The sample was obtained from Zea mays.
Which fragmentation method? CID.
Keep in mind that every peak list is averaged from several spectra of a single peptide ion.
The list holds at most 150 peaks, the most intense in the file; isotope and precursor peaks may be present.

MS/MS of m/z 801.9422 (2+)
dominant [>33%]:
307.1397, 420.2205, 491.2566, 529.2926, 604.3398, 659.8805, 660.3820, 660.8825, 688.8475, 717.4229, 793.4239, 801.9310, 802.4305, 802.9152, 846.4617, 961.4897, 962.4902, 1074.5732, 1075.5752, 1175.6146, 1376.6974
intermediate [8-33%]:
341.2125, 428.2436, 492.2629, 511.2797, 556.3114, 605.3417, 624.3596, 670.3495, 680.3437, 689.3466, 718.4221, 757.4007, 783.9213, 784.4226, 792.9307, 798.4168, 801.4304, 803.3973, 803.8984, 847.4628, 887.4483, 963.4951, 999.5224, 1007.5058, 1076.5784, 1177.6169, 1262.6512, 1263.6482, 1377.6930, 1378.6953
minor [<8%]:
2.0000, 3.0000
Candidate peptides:
1. LINSTLDELIAIC[Carbamidomethyl]K - 0.99
Modifications: carbamidomethylation on C13
Elemental formula: C70H123N17O23S
Theoretical neutral mass: 1601.8698 Da
Share of listed intensity explained: 74%
Bonds covered: 11 of 13
Annotated peaks: 307.1397 [y2]; 420.2205 [y3]; 491.2566 [y4]; 604.3398 [y5]; 717.4229 [y6]; 846.4617 [y7]; 961.4897 [y8]; 1074.5732 [y9]; 1175.6146 [y10]; 1262.6512 [y11]; 1376.6974 [y12]; 688.8475 [y12++]; 341.2125 [b3]; 428.2436 [b4]; 529.2926 [b5]; 757.4007 [b7]; 999.5224 [b9]; 680.3437 [y12-NH3++]; 511.2797 [b5-H2O]; 624.3596 [b6-H2O]; 792.9307 [p-H2O++]; 793.4239 [p-NH3++]; 801.9310 [p++]; 492.2629 [y4 M+1]; 605.3417 [y5 M+1]; 689.3466 [y12++ M+1]; 718.4221 [y6 M+1]; 802.4305 [p++ M+1]; 847.4628 [y7 M+1]; 962.4902 [y8 M+1]; 963.4951 [y8 M+2]; 1075.5752 [y9 M+1]; 1076.5784 [y9 M+2]; 1263.6482 [y11 M+1]; 1377.6930 [y12 M+1]; 1378.6953 [y12 M+2]